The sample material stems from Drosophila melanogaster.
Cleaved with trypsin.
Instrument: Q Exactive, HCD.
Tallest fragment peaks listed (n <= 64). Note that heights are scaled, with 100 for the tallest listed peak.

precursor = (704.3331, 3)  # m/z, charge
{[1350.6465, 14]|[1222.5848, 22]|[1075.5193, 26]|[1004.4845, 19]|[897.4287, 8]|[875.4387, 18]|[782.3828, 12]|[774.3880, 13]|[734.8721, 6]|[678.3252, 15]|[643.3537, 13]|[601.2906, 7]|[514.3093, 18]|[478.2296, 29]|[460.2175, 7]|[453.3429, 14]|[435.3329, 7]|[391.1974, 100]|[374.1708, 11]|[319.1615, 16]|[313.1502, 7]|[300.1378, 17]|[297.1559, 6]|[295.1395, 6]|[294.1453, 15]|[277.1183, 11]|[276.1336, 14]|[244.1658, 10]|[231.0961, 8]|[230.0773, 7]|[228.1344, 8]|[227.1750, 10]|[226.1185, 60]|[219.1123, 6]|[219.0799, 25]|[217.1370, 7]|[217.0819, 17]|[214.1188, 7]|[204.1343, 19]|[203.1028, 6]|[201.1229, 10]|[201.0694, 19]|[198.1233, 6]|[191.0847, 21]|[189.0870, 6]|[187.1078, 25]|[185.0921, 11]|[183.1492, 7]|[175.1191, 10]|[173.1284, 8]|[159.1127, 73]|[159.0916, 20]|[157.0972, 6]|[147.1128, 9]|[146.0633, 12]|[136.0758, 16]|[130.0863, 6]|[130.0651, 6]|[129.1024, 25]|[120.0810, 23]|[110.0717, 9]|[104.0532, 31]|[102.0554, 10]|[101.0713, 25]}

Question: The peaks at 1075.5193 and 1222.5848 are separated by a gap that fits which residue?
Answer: That is a gap of 147.0655, so it matches phenylalanine (F) (residue mass 147.0684).

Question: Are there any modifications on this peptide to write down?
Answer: Negative.

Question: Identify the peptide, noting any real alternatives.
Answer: MSVTEGGVQFAETMEGGRPK [almost certain]

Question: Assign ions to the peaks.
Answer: y_1 at 147.1128; y_2 at 244.1658; y_5 at 514.3093; y_6 at 643.3537; y_7 at 774.3880; y_8 at 875.4387; y_9 at 1004.4845; y_10 at 1075.5193; y_11 at 1222.5848; y_12 at 1350.6465; y_15 2+ at 782.3828; y_17 2+ at 897.4287; b_2 at 219.0799; y_1-H2O at 129.1024; y_1-NH3 at 130.0863; b_2-H2O at 201.0694; b_3-H2O at 300.1378; a_2 at 191.0847; int GGV at 214.1188; Imm-Q at 101.0713; Imm-E at 102.0554; Imm-M at 104.0532; Imm-F at 120.0810

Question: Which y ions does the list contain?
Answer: y1, y2, y5, y6, y7, y8, y9, y10, y11, y12, y15 and y17.

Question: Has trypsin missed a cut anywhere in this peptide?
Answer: There are none.

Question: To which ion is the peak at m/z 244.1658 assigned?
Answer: mz=244.1658; ion=y_2; description=the last 2 residues (PK), charge 1+

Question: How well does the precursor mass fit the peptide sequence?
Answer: The mass error is -2.3 ppm, as the calculated m/z is 704.3347.